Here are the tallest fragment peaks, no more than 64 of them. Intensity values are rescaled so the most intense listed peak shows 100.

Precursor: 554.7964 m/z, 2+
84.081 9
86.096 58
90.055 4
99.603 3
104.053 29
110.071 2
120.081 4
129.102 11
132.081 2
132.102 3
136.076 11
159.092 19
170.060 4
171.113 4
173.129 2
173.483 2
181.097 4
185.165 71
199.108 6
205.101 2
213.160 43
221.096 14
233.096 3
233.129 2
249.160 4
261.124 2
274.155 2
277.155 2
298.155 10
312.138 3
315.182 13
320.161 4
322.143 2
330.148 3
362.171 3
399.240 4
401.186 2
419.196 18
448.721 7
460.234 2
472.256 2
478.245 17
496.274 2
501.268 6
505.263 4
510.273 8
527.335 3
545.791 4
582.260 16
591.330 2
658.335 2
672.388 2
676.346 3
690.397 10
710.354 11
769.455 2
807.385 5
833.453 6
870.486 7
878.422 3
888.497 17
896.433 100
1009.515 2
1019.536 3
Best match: VIWKYPTMA, confident
Modifications: none
Chemical formula: C54H81N11O12S
Share of listed intensity explained: 87%
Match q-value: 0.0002
Precursor neutral mass: 1107.578 Da
Residues the ladder does not order: none
Fragment annotation: imm K-NH3 (84.081), imm L/I (86.096), y1 (90.055), imm M (104.053), imm Y (136.076), imm W (159.092), int PT-CO (171.113), int PT-H2O (181.097), a2 (185.165), int PT (199.108), int TM-CO (205.101), b2 (213.160), y2 (221.096), int TM (233.096), int YP-CO (233.129), int YP (261.124), int PTM-H2O (312.138), int WK (315.182), y3 (322.143), int PTM (330.148), int YPT (362.171), b3 (399.240), y4-H2O (401.186), y4 (419.196), y7 2+ (448.721), int WKY (478.245), b8-H2O 2+ (501.268), y8 2+ (505.263), b8 2+ (510.273), b4 (527.335), precursor-H2O 2+ (545.791), y5 (582.260), int IWKY (591.330), b5-H2O (672.388), b5 (690.397), y6 (710.354), b7-H2O (870.486), y7-H2O (878.422), b7 (888.497), y7 (896.433), y8 (1009.515), b8 (1019.536)

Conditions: Derived from Homo sapiens. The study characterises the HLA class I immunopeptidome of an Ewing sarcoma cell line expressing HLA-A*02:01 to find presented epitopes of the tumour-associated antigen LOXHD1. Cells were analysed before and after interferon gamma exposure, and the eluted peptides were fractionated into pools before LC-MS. Conditions of this sample: run type: fraction series; strain: SK-N-MC expressing HLA-A*02:01; material: cells; health: Ewing sarcoma; treatment: interferon gamma; dose: 100 IU/mL; time: 24 h; extract: HLA class I peptides (bb7.2 immunoprecipitation); fraction: 3. The peptides were measured without protease digestion. The mass spectrometer used was Orbitrap Fusion, with HCD as the fragmentation method.